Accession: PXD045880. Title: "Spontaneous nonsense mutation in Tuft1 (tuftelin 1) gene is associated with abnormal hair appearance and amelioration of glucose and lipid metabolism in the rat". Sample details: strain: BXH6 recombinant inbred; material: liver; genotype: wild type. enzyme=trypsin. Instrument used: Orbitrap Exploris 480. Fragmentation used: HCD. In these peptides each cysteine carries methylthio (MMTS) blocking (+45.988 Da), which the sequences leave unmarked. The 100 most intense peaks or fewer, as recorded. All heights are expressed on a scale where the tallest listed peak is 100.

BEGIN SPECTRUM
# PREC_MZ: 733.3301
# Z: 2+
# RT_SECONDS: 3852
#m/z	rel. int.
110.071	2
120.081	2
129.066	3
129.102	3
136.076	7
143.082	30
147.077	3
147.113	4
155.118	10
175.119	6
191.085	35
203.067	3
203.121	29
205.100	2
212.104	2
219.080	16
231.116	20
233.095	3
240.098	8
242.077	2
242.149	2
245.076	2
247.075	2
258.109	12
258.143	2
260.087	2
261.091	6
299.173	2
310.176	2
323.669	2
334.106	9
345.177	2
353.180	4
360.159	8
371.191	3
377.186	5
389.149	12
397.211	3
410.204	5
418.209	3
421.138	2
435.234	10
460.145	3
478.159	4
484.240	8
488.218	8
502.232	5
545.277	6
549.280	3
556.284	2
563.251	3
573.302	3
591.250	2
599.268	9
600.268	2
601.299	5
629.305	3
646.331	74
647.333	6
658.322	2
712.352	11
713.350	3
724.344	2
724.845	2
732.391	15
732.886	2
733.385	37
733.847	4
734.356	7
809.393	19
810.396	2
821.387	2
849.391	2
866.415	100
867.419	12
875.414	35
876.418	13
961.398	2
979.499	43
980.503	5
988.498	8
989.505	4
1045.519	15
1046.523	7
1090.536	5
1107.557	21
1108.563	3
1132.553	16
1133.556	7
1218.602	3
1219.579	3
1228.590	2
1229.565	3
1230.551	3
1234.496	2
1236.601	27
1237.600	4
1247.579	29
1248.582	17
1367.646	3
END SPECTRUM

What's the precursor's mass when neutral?
Taking the proton mass 1.00728 off the m/z and then multiplying by 2 gives 1464.646 Da.

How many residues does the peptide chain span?
Its length is 13 residues.

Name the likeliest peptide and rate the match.
SMDSGIYLDSSYK
Match probability: 99%
Alternatives: nothing close

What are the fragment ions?
129.102,y1-H2O
136.076,immonium Y
147.113,y1
191.085,a2
219.080,b2
242.077,int DSG-H2O
258.143,int SGI
260.087,int DSG
310.176,y2
334.106,b3
397.211,y3
421.138,b4
460.145,b5-H2O
478.159,b5
484.240,y4
563.251,a6
591.250,b6
599.268,y5
600.268,y5 isotope
712.352,y6
713.350,y6 isotope
875.414,y7
876.418,y7 isotope
988.498,y8
989.505,y8 isotope
1045.519,y9
1046.523,y9 isotope
1132.553,y10
1133.556,y10 isotope
1229.565,y11-H2O
1230.551,y11-NH3
1247.579,y11
1248.582,y11 isotope
Looks chimeric with: VMEQLGYPNPYR, charge 2, m/z 733.86; its peaks: y1 175.119, b2 231.116, b3 360.159, y3 435.234, b4 488.218, y4 549.280, b5 601.299, y5 646.331, b6 658.322, y6 809.393, b7 821.387, y7 866.415, y8 979.499, y9 1107.557, y10 1236.601, y11 1367.646